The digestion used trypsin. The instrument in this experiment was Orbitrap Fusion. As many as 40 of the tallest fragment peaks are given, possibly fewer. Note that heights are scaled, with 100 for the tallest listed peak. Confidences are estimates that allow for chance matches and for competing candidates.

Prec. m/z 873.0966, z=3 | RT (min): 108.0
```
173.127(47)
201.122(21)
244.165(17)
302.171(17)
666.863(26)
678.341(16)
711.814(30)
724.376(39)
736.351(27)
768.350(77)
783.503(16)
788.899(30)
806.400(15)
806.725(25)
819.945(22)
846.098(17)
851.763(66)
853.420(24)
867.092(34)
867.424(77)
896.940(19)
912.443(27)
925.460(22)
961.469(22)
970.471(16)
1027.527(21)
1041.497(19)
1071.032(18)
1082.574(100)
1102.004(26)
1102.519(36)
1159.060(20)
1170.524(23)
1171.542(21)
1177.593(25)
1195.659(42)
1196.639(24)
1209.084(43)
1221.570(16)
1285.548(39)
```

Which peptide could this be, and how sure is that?
- TVTLGIRPEDLHDEESFLSM(+15.99)SPK, 99%

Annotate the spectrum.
{"173.127": "a2", "201.122": "b2", "244.165": "y2", "302.171": "b3", "666.863": "b12++", "678.341": "y6", "711.814": "y12++", "724.376": "b13++", "736.351": "y13-CH4SO++", "768.350": "y13++", "788.899": "b14++", "851.763": "p-CH4SO+++", "853.420": "b15++", "867.092": "p-H2O+++", "867.424": "p-NH3+++", "896.940": "b16++", "912.443": "y8", "961.469": "b17-H2O++", "970.471": "b17++", "1041.497": "y9", "1082.574": "b10", "1102.004": "y19++", "1170.524": "y10", "1195.659": "b11", "1209.084": "y21++", "1285.548": "y11"}